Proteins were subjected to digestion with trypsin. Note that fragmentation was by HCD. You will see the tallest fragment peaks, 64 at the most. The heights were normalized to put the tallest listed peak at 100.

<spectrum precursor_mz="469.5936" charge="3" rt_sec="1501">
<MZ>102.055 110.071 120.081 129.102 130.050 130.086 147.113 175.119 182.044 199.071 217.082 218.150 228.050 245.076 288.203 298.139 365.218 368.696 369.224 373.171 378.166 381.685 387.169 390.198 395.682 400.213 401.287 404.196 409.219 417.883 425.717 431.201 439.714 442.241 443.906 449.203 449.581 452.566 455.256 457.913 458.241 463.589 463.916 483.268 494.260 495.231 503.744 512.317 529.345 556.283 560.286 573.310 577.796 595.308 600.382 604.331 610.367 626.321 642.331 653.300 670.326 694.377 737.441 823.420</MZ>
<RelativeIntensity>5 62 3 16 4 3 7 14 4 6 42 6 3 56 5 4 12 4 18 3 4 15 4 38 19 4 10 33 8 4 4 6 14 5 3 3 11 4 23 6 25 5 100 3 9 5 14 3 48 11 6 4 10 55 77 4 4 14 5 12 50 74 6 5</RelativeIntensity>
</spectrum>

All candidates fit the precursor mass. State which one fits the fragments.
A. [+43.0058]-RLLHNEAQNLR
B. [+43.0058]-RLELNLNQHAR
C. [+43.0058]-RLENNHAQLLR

Option C. Counting the matched b and y ions gives 4 for A, 4 for B and 16 for C.

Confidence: 99%
Explained peaks: 463.916: precursor-NH3+++, 600.382: y5, 110.071: H immonium, 670.326: b5, 529.345: y4, 404.196: b6++, 395.682: b6-NH3++, 369.224: y6++, 175.119: y1, 439.714: b7++, 503.744: b8++, 653.300: b5-NH3, 556.283: b4, 401.287: y3, 737.441: y6, 560.286: b9++, 431.201: b7-NH3++, 495.231: b8-NH3++, 642.331: a5, 288.203: y2, 442.241: b3, 463.589: precursor-H2O+++, 102.055: E immonium, 604.331: y10++, 512.317: y4-NH3, 483.268: y8++